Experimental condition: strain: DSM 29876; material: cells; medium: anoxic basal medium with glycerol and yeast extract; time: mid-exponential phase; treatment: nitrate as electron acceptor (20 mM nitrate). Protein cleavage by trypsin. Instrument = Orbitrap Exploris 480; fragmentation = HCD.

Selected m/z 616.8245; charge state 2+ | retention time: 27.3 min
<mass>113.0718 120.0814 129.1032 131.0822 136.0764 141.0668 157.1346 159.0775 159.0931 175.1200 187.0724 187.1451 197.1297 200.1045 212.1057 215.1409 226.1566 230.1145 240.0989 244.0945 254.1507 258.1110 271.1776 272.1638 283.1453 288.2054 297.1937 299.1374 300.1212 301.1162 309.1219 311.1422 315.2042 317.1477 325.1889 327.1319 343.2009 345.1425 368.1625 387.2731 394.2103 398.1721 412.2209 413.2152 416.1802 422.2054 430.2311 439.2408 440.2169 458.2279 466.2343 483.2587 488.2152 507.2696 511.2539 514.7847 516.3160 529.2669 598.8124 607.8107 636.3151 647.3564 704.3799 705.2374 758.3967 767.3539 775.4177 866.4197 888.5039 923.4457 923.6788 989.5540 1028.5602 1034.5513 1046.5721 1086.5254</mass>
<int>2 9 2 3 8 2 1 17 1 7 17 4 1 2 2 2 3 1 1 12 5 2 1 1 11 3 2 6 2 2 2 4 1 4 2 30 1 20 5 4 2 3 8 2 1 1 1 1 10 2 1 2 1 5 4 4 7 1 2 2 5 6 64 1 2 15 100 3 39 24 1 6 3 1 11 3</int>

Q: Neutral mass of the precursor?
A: It is 1231.634 Da, since (m/z − 1.00728) × 2 gives that value.

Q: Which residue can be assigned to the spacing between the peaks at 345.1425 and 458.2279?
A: Gap of 113.0854 observed, consistent with residue mass 113.0841 for leucine or isoleucine (L/I).

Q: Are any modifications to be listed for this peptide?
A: Modifications to report: none.

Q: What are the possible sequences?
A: DAGTIAGMEVLR
Confidence: secure

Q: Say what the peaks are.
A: a2 = 159.0775; y1 = 175.1200; b2 = 187.0724; int. TI-28 = 187.1451; int. TI-18 = 197.1297; int. AGT-18 = 212.1057; int. TI = 215.1409; int. AGT = 230.1145; b3 = 244.0945; int. GTI-18 = 254.1507; y2-17 = 271.1776; int. GTI = 272.1638; y2 = 288.2054; a4 = 317.1477; b4-18 = 327.1319; int. AGTI = 343.2009; b4 = 345.1425; y3 = 387.2731; a5 = 430.2311; b5-18 = 440.2169; b5 = 458.2279; b6-18 = 511.2539; y10-18^2+ = 514.7847; y4 = 516.3160; b6 = 529.2669; precursor-18^2+ = 607.8107; y5 = 647.3564; y6 = 704.3799; y7-17 = 758.3967; y7 = 775.4177; y8 = 888.5039; y9 = 989.5540; y10-18 = 1028.5602; y10 = 1046.5721
Probable second peptide in the scan: FYGVMEGQFR (2+), giving b2 = 311.1422; b3 = 368.1625; y4 = 507.2696; y5 = 636.3151; y6 = 767.3539; y7 = 866.4197; y8 = 923.4457